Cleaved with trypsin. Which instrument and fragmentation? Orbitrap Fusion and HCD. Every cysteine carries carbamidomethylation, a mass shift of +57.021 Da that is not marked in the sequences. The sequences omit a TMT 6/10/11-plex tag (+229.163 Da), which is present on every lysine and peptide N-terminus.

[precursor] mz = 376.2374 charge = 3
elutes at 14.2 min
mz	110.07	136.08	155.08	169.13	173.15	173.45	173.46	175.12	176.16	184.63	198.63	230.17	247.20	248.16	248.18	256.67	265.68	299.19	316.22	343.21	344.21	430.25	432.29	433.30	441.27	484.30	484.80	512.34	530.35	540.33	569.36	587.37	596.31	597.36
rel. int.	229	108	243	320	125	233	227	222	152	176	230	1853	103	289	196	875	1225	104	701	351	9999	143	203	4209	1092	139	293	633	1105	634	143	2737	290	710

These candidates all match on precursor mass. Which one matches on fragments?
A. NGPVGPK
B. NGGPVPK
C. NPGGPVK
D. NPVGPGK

It is D, NPVGPGK.

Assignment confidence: very strong
Identified fragments: int GP 155.08 | cleaved tag 230.17 | y3++ 265.68 | a1+ 316.22 | b1+ 344.21 | y2+ 433.30 | b2+ 441.27 | a3+ 512.34 | y3+ 530.35 | b3+ 540.33 | y4-H2O+ 569.36 | y4+ 587.37 | b4+ 597.36